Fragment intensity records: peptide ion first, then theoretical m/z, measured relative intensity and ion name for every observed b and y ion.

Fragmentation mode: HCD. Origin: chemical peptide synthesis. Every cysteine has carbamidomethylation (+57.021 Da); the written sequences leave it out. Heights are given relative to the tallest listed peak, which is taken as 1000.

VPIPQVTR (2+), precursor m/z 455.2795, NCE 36
BEGIN PEAKS
{175.119, 84} y1+
{197.128, 263} b2+
{276.167, 23} y2+
{300.677, 253} y5++
{310.213, 14} b3+
{357.219, 5} y6++
{375.235, 59} y3+
{503.294, 81} y4+
{600.346, 1000} y5+
{713.430, 122} y6+
{810.483, 103} y7+
END PEAKS

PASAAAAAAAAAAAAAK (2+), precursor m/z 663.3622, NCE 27
BEGIN PEAKS
{147.113, 175} y1+
{169.097, 530} b2+
{218.150, 96} y2+
{256.129, 494} b3+
{289.187, 112} y3+
{327.166, 502} b4+
{360.224, 145} y4+
{398.203, 814} b5+
{431.261, 113} y5+
{469.241, 628} b6+
{502.298, 147} y6+
{540.278, 458} b7+
{573.336, 260} y7+
{579.317, 50} y15++
{611.315, 358} b8+
{644.373, 418} y8+
{682.352, 150} b9+
{715.410, 1000} y9+
{753.389, 159} b10+
{786.447, 838} y10+
{824.426, 71} b11+
{857.484, 978} y11+
{928.521, 871} y12+
{999.558, 445} y13+
{1070.595, 112} y14+
{1157.627, 348} y15+
{1228.664, 105} y16+
END PEAKS

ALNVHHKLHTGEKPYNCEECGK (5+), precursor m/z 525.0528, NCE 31
BEGIN PEAKS
{147.113, 333} y1+
{185.128, 556} b2+
{204.134, 214} y2+
{364.165, 566} y3+
{493.208, 413} y4+
{570.240, 202} y14+++
{622.250, 247} y5+
{696.319, 1000} y17+++
{735.803, 412} y12++
{742.006, 783} y18+++
{775.028, 296} y19+++
{782.281, 227} y6+
{786.327, 443} y13++
{854.856, 168} y14++
{911.398, 301} y15++
{1156.440, 241} y9+
END PEAKS

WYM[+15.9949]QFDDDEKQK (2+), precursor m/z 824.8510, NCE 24
BEGIN PEAKS
{147.113, 112} y1+
{275.171, 137} y2+
{350.150, 236} b2+
{403.266, 146} y3+
{497.185, 218} b3+
{532.309, 176} y4+
{625.244, 96} b4+
{647.336, 169} y5+
{650.280, 1000} y10++
{731.811, 561} y11++
{751.798, 61} b11++
{762.363, 275} y6+
{772.312, 102} b5+
{877.390, 349} y7+
{887.339, 78} b6+
{1002.366, 60} b7+
{1024.458, 368} y8+
{1117.393, 85} b8+
{1152.517, 337} y9+
{1246.436, 59} b9+
{1299.552, 415} y10+
{1374.531, 83} b10+
{1462.615, 70} y11+
{1502.589, 72} b11+
END PEAKS

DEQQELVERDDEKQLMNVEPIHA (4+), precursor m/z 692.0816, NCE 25
BEGIN PEAKS
{227.114, 213} y2+
{245.077, 677} b2+
{373.135, 199} b3+
{437.251, 385} y4+
{501.194, 70} b4+
{598.965, 56} y15+++
{619.294, 50} b15+++
{630.237, 75} b5+
{641.979, 199} y16+++
{665.362, 133} y6+
{675.002, 350} y17+++
{704.866, 93} y12++
{712.697, 397} y18+++
{743.321, 51} b6+
{755.711, 646} y19+++
{762.380, 72} y13++
{779.405, 200} y7+
{798.397, 1000} y20+++
{841.083, 770} y21+++
{842.389, 185} b7+
{910.445, 135} y8+
{928.437, 75} b15++
{993.957, 62} b16++
END PEAKS

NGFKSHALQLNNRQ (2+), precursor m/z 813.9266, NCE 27
BEGIN PEAKS
{147.076, 1000} y1+
{319.140, 181} b3+
{654.860, 230} y11++
{740.892, 251} b13++
{742.363, 180} b7+
{772.406, 277} y6+
{885.490, 247} y7+
{956.527, 302} y8+
{983.506, 347} b9+
{1093.586, 200} y9+
{1180.618, 412} y10+
{1210.633, 240} b11+
END PEAKS